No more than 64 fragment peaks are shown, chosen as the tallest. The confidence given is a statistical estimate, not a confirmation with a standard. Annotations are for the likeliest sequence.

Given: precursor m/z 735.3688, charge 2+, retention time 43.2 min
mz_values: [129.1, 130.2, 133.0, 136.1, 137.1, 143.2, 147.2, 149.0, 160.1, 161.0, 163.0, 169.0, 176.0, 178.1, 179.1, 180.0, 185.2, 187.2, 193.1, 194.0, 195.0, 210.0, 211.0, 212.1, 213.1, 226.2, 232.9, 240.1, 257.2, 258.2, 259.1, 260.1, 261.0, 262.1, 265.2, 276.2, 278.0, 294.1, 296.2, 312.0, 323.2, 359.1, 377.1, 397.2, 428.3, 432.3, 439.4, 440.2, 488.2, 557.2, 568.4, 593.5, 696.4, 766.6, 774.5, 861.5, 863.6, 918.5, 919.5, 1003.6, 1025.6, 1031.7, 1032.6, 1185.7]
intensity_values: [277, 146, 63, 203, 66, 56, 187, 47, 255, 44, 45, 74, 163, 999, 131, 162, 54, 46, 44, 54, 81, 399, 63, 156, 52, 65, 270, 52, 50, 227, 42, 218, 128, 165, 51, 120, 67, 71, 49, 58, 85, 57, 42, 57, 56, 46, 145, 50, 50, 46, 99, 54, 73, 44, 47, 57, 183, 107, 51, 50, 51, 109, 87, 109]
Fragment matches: y1 at 147.2, y2 at 276.2, y3 at 439.4, y6 at 696.4, y9 at 1025.6, y10 at 1185.7, y10(2+) at 593.5, b7 at 774.5, b8 at 861.5, b9 at 918.5, b10 at 1031.7, y1-H2O at 129.1, y2-H2O at 258.2, b4-NH3 at 428.3, b5-NH3 at 557.2, a3 at 257.2, a10 at 1003.6, immonium Y at 136.1, y3 13C at 440.2, b9 13C at 919.5, b10 13C at 1032.6
Candidate peptides:
1. KGVC(+57.02)ESISGIYEK (confidence 99%)
Mods: carbamidomethylation on C4 | Chemical formula: C63H104N16O22S | Monoisotopic mass: 1468.7232 Da | Explained intensity: 30% | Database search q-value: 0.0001 | Measured neutral mass: 1468.723 Da | Residues whose order the peaks leave open: K1-V3, E5-I7

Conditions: The enzyme used for digestion was trypsin. MS2 fragmentation method: HCD. The fragment scans are low resolution (about ±0.5 m/z).